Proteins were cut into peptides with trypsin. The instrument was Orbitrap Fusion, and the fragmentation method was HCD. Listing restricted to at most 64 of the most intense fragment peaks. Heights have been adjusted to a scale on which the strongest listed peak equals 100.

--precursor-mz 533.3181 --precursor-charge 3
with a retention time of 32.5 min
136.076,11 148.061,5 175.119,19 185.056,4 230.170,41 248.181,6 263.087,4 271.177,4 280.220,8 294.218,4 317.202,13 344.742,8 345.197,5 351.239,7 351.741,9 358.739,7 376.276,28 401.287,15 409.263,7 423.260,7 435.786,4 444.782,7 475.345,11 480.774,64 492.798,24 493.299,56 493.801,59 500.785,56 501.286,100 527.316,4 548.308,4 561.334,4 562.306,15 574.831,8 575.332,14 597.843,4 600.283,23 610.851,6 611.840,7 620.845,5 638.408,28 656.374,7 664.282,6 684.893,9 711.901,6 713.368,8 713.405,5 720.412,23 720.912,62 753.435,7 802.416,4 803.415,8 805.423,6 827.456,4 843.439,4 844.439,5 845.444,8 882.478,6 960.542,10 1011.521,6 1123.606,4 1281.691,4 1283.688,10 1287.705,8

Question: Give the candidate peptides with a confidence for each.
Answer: (+229.16)-K(+229.16)EEDYVK(+229.16) [0.99]

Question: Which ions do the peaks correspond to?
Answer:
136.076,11 [imm. Y] 148.061,5 [n/a] 175.119,19 [n/a] 185.056,4 [n/a] 230.170,41 [whole tag] 248.181,6 [n/a] 263.087,4 [n/a] 271.177,4 [n/a] 280.220,8 [n/a] 294.218,4 [b1^2] 317.202,13 [n/a] 344.742,8 [n/a] 345.197,5 [n/a] 351.239,7 [n/a] 351.741,9 [n/a] 358.739,7 [b2^2] 376.276,28 [y1] 401.287,15 [n/a] 409.263,7 [n/a] 423.260,7 [b3^2] 435.786,4 [n/a] 444.782,7 [n/a] 475.345,11 [y2] 480.774,64 [b4^2] 492.798,24 [n/a] 493.299,56 [n/a] 493.801,59 [n/a] 500.785,56 [n/a] 501.286,100 [n/a] 527.316,4 [precursor-18^3] 548.308,4 [n/a] 561.334,4 [n/a] 562.306,15 [b5^2] 574.831,8 [n/a] 575.332,14 [n/a] 597.843,4 [n/a] 600.283,23 [n/a] 610.851,6 [n/a] 611.840,7 [b6^2] 620.845,5 [n/a] 638.408,28 [y3] 656.374,7 [n/a] 664.282,6 [n/a] 684.893,9 [n/a] 711.901,6 [n/a] 713.368,8 [n/a] 713.405,5 [n/a] 720.412,23 [n/a] 720.912,62 [n/a] 753.435,7 [y4] 802.416,4 [n/a] 803.415,8 [n/a] 805.423,6 [n/a] 827.456,4 [n/a] 843.439,4 [n/a] 844.439,5 [n/a] 845.444,8 [n/a] 882.478,6 [y5] 960.542,10 [b4] 1011.521,6 [y6] 1123.606,4 [b5] 1281.691,4 [n/a] 1283.688,10 [n/a] 1287.705,8 [n/a]

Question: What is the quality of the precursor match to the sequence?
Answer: Expected m/z 533.3183; deviation -0.4 ppm.

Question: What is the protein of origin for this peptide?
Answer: Trehalose 6-phosphate phosphatase (Tppl, Q9VM18), residues 12 to 18.

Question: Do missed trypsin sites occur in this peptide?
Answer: Yes: after K1 (1 in all).

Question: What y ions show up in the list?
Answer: y1, y2, y3, y4, y5 and y6.